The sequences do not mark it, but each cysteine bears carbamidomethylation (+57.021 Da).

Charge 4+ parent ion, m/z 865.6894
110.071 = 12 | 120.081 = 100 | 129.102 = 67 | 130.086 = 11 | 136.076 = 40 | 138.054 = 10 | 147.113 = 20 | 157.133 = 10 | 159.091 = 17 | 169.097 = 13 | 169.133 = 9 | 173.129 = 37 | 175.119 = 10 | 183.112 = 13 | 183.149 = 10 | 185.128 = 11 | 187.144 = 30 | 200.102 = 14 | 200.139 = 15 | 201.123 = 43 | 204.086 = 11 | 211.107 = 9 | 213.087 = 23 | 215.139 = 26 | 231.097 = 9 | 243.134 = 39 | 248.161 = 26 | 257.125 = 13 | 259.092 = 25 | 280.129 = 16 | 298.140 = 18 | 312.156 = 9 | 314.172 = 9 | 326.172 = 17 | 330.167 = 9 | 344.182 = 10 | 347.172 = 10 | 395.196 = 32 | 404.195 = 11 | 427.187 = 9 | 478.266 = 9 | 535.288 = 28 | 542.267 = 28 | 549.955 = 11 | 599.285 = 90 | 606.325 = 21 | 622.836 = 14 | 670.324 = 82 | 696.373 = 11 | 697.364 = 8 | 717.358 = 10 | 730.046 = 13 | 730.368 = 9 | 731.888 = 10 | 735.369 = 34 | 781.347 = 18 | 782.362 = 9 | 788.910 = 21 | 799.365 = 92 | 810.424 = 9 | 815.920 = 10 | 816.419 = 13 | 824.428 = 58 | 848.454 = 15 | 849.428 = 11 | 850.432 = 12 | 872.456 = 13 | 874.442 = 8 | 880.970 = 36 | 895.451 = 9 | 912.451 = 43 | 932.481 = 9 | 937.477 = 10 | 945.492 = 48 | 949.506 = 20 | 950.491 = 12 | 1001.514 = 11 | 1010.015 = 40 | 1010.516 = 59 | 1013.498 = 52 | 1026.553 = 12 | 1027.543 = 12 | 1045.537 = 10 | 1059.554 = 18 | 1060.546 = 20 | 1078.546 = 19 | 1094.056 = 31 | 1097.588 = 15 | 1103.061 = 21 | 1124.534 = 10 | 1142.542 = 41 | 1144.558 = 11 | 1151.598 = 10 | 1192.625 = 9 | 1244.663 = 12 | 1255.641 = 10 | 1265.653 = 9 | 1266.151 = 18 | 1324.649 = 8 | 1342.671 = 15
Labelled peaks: y1 147.113, y2 248.161, y3 395.196, y4 542.267, y5 599.285, y6 670.324, y7 799.365, y8 912.451, y9 1013.498, y10 1142.542, b2 200.139, b9 1026.553, b10 1097.588, b11 1244.663, b11++ 622.836, b12++ 696.373, b13++ 731.888, b14++ 788.910, b15++ 824.428, b15+++ 549.955, b16++ 880.970, b17++ 945.492, b18++ 1010.015, b19++ 1059.554, b20++ 1103.061, b22+++ 816.419, y1-H2O 129.102, y1-NH3 130.086, y4-CH4SO 478.266, y5-CH4SO 535.288, y6-CH4SO 606.325, y7-CH4SO 735.369, y8-CH4SO 848.454, y9-CH4SO 949.506, y10-CH4SO 1078.546, y10-H2O 1124.534, y12-H2O 1324.649, b2-NH3 183.112, b15-NH3++ 815.920, b16-NH3++ 872.456, b20-H2O++ 1094.056, b23-H2O++ 1265.653, internal LA-CO 157.133, internal SI-CO 173.129, internal LA 185.128, internal TI-CO 187.144, internal SI 201.123, internal ET-H2O 213.087, internal TI 215.139, internal ET 231.097, internal EL 243.134, internal ANA 257.125, internal EE 259.092, internal SIE-H2O 312.156, internal ELA 314.172, internal IET-H2O 326.172, internal SIE 330.167, internal IET 344.182, internal FANA 404.195, F immonium 120.081, b18++ 13C 1010.516, b23-H2O++ 13C 1266.151
Peptide call: AKLDNNKELAFFANALEEVSIETIEAGFM[+15.9949]TK - very strong
Elemental formula: C154H243N37O51S; Monoisotopic mass: 3458.7279 Da; Error: +0.2 ppm; Matched intensity: 78%; From protein: Isocitrate dehydrogenase [NADP] cytoplasmic (IDH1, O75874); Residues: 344-374; Observed mass: 3458.728 Da

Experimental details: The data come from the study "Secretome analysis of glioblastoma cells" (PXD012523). The sample was obtained from Homo sapiens. The sample: strain: LN308 glioblastoma cell line; material: conditioned medium (secretome); medium: serum-free DMEM; extract: ethanol-precipitated proteins, tryptic digest. Proteolysis: trypsin. For these measurements the instrument was Q Exactive and fragmentation was done by HCD.